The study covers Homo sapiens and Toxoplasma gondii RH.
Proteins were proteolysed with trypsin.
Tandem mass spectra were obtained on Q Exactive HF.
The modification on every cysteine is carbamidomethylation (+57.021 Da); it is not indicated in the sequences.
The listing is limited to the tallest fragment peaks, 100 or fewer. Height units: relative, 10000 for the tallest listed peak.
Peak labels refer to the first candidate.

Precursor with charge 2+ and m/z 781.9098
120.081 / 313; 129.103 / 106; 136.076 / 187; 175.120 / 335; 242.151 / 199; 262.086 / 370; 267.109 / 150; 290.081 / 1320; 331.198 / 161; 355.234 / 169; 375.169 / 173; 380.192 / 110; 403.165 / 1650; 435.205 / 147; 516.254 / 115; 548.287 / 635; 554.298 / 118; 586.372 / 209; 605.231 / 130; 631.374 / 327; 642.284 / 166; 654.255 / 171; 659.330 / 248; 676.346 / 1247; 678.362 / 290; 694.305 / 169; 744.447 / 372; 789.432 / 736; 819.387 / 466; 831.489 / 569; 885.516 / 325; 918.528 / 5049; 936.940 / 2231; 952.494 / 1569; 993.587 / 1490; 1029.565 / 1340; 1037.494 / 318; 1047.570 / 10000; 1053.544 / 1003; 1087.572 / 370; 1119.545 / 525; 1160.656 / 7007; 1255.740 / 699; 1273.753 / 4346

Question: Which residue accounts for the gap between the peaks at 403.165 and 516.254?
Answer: A residue mass of 113.084, that of leucine or isoleucine (L/I), matches the observed gap of 113.089.

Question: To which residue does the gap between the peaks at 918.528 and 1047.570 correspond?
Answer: Subtraction gives 129.042, which matches the residue mass of glutamate (E) (129.043).

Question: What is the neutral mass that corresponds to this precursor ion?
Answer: In daltons, 1561.805, from (m/z − 1.00728) × 2.

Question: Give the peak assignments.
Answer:
y1+	175.120
a2+	262.086
b2+	290.081
a3+	375.169
b3+	403.165
b4+	516.254
y5+	631.374
y7+	831.489
y8+	918.528
y9-H2O+	1029.565
y9+	1047.570
y10+	1160.656

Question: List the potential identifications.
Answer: CELIESSITELLR (0.99)

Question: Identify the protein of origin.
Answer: Kelch motif domain-containing protein (BN1205_026490, B6KJ31, Toxoplasma gondii), residues 580 to 592.

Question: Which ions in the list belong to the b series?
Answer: b2, b3 and b4.